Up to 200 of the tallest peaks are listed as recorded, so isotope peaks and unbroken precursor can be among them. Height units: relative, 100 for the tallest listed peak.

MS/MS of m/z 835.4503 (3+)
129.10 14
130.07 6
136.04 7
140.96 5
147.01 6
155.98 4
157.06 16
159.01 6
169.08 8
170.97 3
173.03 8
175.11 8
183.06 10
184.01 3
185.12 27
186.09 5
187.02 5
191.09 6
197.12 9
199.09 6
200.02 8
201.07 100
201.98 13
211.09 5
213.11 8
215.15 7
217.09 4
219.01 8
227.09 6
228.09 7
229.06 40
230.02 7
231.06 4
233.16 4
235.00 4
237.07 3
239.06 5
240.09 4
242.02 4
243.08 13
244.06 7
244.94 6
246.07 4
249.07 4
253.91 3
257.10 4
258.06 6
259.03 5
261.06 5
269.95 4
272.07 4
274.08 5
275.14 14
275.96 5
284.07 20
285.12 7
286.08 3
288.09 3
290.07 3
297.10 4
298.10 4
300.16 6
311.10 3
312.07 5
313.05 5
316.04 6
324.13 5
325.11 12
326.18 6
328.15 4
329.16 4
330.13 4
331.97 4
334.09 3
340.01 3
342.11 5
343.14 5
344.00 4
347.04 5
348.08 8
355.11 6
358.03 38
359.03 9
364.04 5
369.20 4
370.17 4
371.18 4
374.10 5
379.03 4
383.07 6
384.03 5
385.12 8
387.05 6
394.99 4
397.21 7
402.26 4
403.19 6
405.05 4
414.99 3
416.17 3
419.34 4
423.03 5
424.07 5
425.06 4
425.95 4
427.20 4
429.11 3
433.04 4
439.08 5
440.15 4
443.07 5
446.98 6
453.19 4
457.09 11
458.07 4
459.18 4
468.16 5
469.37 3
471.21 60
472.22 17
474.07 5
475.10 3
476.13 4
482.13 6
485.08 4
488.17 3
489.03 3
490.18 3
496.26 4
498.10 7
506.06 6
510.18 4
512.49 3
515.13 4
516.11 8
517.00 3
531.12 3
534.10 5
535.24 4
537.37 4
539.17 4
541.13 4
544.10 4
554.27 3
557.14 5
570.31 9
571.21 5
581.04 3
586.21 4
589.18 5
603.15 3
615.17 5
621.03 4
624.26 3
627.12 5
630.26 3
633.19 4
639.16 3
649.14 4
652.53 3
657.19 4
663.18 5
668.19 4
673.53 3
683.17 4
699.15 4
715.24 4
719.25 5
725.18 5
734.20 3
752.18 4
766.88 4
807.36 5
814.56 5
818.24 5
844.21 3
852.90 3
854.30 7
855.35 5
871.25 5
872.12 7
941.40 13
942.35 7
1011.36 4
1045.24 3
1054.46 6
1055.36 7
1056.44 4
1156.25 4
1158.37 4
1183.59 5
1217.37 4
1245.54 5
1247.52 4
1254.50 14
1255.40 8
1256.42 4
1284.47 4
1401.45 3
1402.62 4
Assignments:
a2: 201.07
y4: 471.21
b2: 229.06
b3: 358.03
y4 M+1: 472.22
y12: 1254.50
y1-H2O or y2-H2O++: 129.10
y2: 275.14
y9: 941.40
b4: 457.09
b3 M+1: 359.03
y5: 570.31
y12 M+1: 1255.40
y9 M+1: 942.35
y1: 147.01
y11: 1183.59
b4 M+1: 458.07
Sequence: DIEVLEGM[Oxidation]SLFAELSGNLVPVKK
Estimated probability: 99%
Modifications: oxidation on M8
Elemental formula: C112H186N26O36S
Precursor neutral mass: 2503.329 Da

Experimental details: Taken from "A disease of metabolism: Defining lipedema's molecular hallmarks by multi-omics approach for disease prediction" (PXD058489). The sample analysed here came from Homo sapiens. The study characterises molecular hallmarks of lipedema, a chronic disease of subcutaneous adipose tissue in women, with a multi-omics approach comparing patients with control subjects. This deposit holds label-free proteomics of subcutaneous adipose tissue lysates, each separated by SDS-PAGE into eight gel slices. The digesting enzyme was trypsin. Instrument = Orbitrap Fusion Lumos. Fragment masses are of low resolution, good to about 0.5 m/z.